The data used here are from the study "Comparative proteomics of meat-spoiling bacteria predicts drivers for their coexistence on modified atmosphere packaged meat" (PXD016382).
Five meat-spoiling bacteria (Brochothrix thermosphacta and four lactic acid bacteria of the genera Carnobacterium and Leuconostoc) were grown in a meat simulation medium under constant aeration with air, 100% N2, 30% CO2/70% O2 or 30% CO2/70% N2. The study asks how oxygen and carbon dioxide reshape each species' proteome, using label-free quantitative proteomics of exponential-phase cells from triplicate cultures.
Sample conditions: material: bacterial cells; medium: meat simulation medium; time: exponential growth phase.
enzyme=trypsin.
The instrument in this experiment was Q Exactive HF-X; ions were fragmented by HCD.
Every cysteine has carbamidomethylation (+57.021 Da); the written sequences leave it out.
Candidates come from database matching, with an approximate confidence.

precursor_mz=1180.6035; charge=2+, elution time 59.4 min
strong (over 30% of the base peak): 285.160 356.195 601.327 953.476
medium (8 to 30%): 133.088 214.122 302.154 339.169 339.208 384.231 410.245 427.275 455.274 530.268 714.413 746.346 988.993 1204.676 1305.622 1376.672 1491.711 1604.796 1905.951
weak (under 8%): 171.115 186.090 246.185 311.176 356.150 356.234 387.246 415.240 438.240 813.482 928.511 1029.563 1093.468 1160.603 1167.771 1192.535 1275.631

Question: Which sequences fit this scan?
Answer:
* VNAVAPGFIDTDMTDVLPEEVK: 0.99

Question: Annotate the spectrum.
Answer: 171.115 internal AV | 186.090 internal NA | 214.122 b2 | 246.185 y2 | 285.160 b3 | 302.154 internal PGF | 339.208 internal AVAP | 356.150 internal PEE | 356.195 internal NAVA | 356.234 a4 | 384.231 b4 | 415.240 internal PGFI | 438.240 b5-NH3 | 530.268 internal PGFID | 601.327 y5 | 714.413 y6 | 813.482 y7 | 928.511 y8 | 953.476 y17 2+ | 988.993 y18 2+ | 1029.563 y9 | 1160.603 y10 | 1275.631 y11 | 1376.672 y12 | 1491.711 y13 | 1604.796 y14 | 1905.951 y17